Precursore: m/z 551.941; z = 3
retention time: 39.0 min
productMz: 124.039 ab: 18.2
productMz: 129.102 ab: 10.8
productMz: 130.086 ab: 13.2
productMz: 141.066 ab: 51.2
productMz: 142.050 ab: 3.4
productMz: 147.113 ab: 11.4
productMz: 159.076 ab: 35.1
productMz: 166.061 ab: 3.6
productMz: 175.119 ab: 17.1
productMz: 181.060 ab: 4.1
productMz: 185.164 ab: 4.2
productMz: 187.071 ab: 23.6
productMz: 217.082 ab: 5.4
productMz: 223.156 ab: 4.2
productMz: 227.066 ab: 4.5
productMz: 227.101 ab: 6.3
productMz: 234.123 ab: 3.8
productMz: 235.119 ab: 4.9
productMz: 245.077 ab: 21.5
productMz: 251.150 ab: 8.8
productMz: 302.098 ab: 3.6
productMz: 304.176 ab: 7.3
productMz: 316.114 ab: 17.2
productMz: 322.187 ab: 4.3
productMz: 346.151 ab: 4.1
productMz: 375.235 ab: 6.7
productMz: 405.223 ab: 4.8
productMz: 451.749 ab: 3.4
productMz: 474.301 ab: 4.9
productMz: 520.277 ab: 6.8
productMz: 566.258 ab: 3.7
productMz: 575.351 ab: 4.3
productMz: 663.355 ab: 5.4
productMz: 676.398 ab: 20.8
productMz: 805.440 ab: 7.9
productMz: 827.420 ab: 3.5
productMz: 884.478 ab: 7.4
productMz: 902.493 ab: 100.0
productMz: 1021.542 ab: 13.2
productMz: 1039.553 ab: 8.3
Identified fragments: 159.076 -> a2 | 175.119 -> y1 | 187.071 -> b2 | 217.082 -> int(ED-CO) | 223.156 -> int(LH-CO) | 227.066 -> int(ED-H2O) | 227.101 -> int(PE) | 235.119 -> int(HP) | 245.077 -> int(ED) | 251.150 -> int(LH) | 302.098 -> b3 | 316.114 -> int(DEA) | 322.187 -> int(ALH) | 375.235 -> y3 | 451.749 -> y8++ | 474.301 -> y4 | 520.277 -> y9++ | 575.351 -> y5 | 676.398 -> y6 | 805.440 -> y7 | 884.478 -> y8-H2O | 902.493 -> y8 | 1021.542 -> y9-H2O | 1039.553 -> y9
Assignment: GEDEALHPETTVSLR [very high]
Mods: none | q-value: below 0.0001 | Protein's organism: Priestia megaterium | Measured neutral mass: 1652.801 Da | Order not fixed by the main ion series: G1-E2, E4-L6, S13-L14

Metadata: Sample source (organism): Priestia megaterium NBRC 15308 = ATCC 14581. Experimental condition: strain: NBRC 15308 (ATCC 14581). Cleavage enzyme: trypsin. Measured on Q Exactive.